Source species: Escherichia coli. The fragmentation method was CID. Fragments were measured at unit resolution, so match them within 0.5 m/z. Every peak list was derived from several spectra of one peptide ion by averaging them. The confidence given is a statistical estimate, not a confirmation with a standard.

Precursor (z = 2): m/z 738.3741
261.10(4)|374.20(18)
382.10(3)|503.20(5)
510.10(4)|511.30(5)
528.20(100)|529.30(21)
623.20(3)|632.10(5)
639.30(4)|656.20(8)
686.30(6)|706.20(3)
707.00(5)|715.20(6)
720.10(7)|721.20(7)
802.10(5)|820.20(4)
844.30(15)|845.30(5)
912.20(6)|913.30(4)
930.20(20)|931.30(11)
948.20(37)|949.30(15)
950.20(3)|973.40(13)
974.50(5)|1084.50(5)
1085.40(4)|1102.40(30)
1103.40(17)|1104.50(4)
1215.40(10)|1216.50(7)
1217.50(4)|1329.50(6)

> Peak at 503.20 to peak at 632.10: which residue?
A gap of 128.90 fits glutamate (E), residue mass 129.04.

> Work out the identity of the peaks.
261.10  b2
374.20  y3 or b3
503.20  b4
510.10  y5-H2O
511.30  y5-NH3
528.20  y5
529.30  y5 isotope
632.10  b5
639.30  y6-NH3
656.20  y6
715.20  b6-H2O
802.10  b7-H2O
820.20  b7
844.30  y8
845.30  y8 isotope
930.20  b8-H2O
948.20  b8
949.30  b8 isotope
973.40  y9
974.50  y9 isotope
1102.40  y10 or b10
1215.40  y11
1329.50  b12

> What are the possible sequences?
M[Oxidation]LIEETSQPGNIK - 99%